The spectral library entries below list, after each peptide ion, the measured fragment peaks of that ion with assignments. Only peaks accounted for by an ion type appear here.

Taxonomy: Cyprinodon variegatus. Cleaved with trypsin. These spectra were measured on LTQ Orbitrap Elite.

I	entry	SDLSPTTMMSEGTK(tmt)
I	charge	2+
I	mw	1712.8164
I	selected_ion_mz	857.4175
mass | Relative | annotation
203.066 | 501 | b2
230.170 | 620 | tag ion
282.145 | 620 | int(PTT-H2O)
300.155 | 274 | int(PTT)
316.150 | 339 | b3
376.277 | 524 | y1
477.325 | 197 | y2
534.346 | 999 | y3
663.386 | 345 | y4
750.421 | 971 | y5
881.463 | 841 | y6
1012.498 | 305 | y7
1311.636 | 230 | y10
Estimated confidence: 99%

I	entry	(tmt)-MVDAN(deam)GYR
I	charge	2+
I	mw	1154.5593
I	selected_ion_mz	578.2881
mass | Relative | annotation
104.053 | 286 | immonium M
136.076 | 834 | immonium Y
158.092 | 200 | y1-NH3
175.119 | 619 | y1
230.170 | 999 | tag ion
321.156 | 166 | y2-NH3
361.211 | 258 | b1
395.204 | 807 | y3
493.204 | 118 | y4-NH3
575.306 | 524 | b3
581.267 | 379 | y5
761.370 | 332 | b5
818.391 | 296 | b6
1155.563 | 144 | precursor
Estimated confidence: 99%

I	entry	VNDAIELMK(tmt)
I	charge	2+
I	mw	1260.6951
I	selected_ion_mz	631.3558
mass | Relative | annotation
197.093 | 90 | b2-NH3
214.119 | 284 | b2
215.139 | 106 | int(IE-CO)
230.077 | 523 | int(ND)
230.171 | 475 | tag ion
243.135 | 125 | int(IE)
300.156 | 72 | int(DAI)
301.114 | 372 | int(NDA)
312.120 | 130 | b3-NH3
314.172 | 52 | int(AIE)
329.146 | 999 | b3
376.276 | 627 | y1
383.156 | 111 | b4-NH3
400.182 | 157 | b4
507.316 | 562 | y2
620.400 | 429 | y3
731.431 | 192 | y4-H2O
749.443 | 561 | y4
862.525 | 149 | y5
1048.593 | 66 | y7
Estimated confidence: 99%

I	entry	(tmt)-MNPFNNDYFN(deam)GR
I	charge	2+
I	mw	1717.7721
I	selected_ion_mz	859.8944
mass | Relative | annotation
112.087 | 60 | immonium R-NH3
120.081 | 128 | immonium F
136.076 | 92 | immonium Y
158.093 | 84 | y1-NH3
175.119 | 139 | y1
215.114 | 147 | y2-NH3
230.170 | 696 | tag ion
232.141 | 999 | y2
330.142 | 73 | y3-NH3
333.216 | 163 | a1
347.167 | 222 | y3
361.211 | 277 | b1
447.260 | 109 | a2
475.254 | 394 | b2
477.210 | 56 | y4-NH3
494.235 | 78 | y4
588.241 | 78 | int(PFNND)
657.300 | 136 | y5
833.414 | 55 | b5
1062.489 | 64 | b7
1244.530 | 55 | y10
Estimated confidence: 99%

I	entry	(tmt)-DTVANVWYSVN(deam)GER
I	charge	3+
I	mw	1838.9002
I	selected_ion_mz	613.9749
mass | Relative | annotation
136.076 | 395 | immonium Y
158.092 | 119 | y1-NH3
175.119 | 271 | y1
230.170 | 578 | tag ion
361.183 | 481 | y3
446.246 | 246 | b2
476.210 | 308 | y4
517.318 | 177 | a3
545.312 | 382 | b3
588.357 | 102 | a4
616.352 | 387 | b4
662.307 | 177 | y6
702.397 | 133 | a5
730.394 | 999 | b5
825.372 | 222 | y7
829.456 | 196 | b6
1011.450 | 116 | y8
Estimated confidence: 99%